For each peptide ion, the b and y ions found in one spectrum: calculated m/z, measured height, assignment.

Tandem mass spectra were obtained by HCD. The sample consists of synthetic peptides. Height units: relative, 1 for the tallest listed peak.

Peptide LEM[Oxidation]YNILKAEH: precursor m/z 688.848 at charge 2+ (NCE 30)
156.077/1.000 [y1+]
243.134/0.410 [b2+]
285.119/0.190 [y2+]
356.156/0.400 [y3+]
390.169/0.360 [b3+]
484.251/0.380 [y4+]
567.784/0.660 [y9++]
597.336/0.400 [y5+]
632.306/0.340 [y10++]
710.420/0.210 [y6+]
780.360/0.180 [b6+]
824.462/0.410 [y7+]
987.526/0.440 [y8+]
1134.561/0.220 [y9+]
1221.618/0.180 [b10+]

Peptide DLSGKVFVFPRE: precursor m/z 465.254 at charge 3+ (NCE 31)
229.118/0.280 [b2+]
274.645/0.060 [y4++]
304.162/0.030 [y2+]
316.150/0.030 [b3+]
401.214/0.870 [y3+]
501.267/0.050 [b5+]
511.295/0.110 [y8++]
539.806/0.080 [y9++]
548.283/0.870 [y4+]
583.322/0.570 [y10++]
600.335/0.160 [b6+]
647.351/0.600 [y5+]
747.404/0.170 [b7+]
794.420/1.000 [y6+]
846.472/0.080 [b8+]
893.488/0.470 [y7+]

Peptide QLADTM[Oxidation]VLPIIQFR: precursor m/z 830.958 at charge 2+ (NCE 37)
175.119/0.140 [y1+]
242.150/0.170 [b2+]
313.187/0.100 [b3+]
322.187/0.070 [y2+]
428.214/0.020 [b4+]
450.246/0.120 [y3+]
529.262/0.020 [b5+]
563.330/0.110 [y4+]
676.297/0.010 [b6+]
676.414/0.030 [y5+]
773.467/1.000 [y6+]
886.551/0.360 [y7+]
985.619/0.210 [y8+]
1132.655/0.020 [y9+]
1233.702/0.020 [y10+]
1348.729/0.020 [y11+]
1419.766/0.020 [y12+]

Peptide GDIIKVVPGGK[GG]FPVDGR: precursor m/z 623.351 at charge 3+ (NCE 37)
175.119/0.060 [y1+]
232.140/0.550 [y2+]
272.148/0.150 [y5++]
286.140/0.260 [b3+]
347.167/0.130 [y3+]
399.224/0.120 [b4+]
446.236/0.090 [y4+]
527.319/0.040 [b5+]
543.289/1.000 [y5+]
572.299/0.120 [y10++]
626.387/0.290 [b6+]
690.357/0.360 [y6+]
725.456/0.250 [b7+]
879.530/0.020 [b9+]
932.495/0.030 [y7+]
936.551/0.040 [b10+]
989.516/0.030 [y8+]
1046.538/0.080 [y9+]
1143.591/0.140 [y10+]

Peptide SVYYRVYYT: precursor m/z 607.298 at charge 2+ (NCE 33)
187.108/0.360 [b2+]
350.171/0.260 [b3+]
513.234/0.040 [b4+]
514.248/0.010 [y7++]
701.362/1.000 [y5+]
864.425/0.850 [y6+]
1027.488/0.850 [y7+]

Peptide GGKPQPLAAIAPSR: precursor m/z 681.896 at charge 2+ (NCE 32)
175.119/0.040 [y1+]
243.145/0.080 [b3+]
340.198/0.050 [b4+]
359.204/0.070 [y3+]
430.241/0.090 [y4+]
448.272/0.100 [y9++]
468.257/0.110 [b5+]
543.325/0.070 [y5+]
560.827/0.130 [y11++]
614.362/0.100 [y6+]
624.875/0.080 [y12++]
678.393/0.020 [b7+]
685.399/0.140 [y7+]
749.430/0.010 [b8+]
798.483/0.050 [y8+]
820.468/0.010 [b9+]
895.536/1.000 [y9+]
933.552/0.010 [b10+]
1004.589/0.020 [b11+]
1023.595/0.080 [y10+]
1120.647/0.600 [y11+]